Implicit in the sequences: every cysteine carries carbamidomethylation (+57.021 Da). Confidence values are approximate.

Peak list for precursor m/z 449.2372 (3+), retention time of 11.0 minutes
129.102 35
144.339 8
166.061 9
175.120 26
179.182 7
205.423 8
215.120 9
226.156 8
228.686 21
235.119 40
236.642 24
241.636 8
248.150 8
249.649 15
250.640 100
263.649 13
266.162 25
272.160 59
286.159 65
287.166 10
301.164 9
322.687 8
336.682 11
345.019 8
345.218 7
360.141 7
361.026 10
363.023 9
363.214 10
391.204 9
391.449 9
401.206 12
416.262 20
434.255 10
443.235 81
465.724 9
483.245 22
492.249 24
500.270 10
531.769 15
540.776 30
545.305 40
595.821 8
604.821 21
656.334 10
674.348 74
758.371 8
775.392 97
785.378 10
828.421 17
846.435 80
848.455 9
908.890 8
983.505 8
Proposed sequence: HKPHATEEQLR - 0.99
PTMs: none
Theoretical neutral mass: 1344.6898 Da
Stretches of unproven order: Q9-L10
Matched peaks: [(250.640, "b(4)++"), (775.392, "y(6)+"), (443.235, "p-H2O+++"), (846.435, "y(7)+"), (674.348, "y(5)+"), (286.159, "b(5)++"), (545.305, "y(4)+"), (235.119, "internal-PH"), (540.776, "y(9)++"), (175.120, "y(1)+"), (266.162, "b(2)+"), (492.249, "y(8)++"), (483.245, "b(4)-NH3+"), (604.821, "y(10)++"), (416.262, "y(3)+"), (828.421, "y(7)-H2O+"), (531.769, "y(9)-H2O++"), (401.206, "b(7)++"), (336.682, "b(6)++"), (363.214, "b(3)+"), (656.334, "y(5)-H2O+"), (500.270, "b(4)+"), (465.724, "b(8)++"), (758.371, "y(6)-NH3+"), (226.156, "internal-KP"), (248.150, "b(2)-H2O+"), (983.505, "y(8)+"), (241.636, "b(4)-H2O++"), (595.821, "y(10)-H2O++"), (360.141, "internal-TEE")]

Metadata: The peptides come from proteins digested with trypsin. The fragmentation method was HCD, and the measurements were made on Q Exactive HF.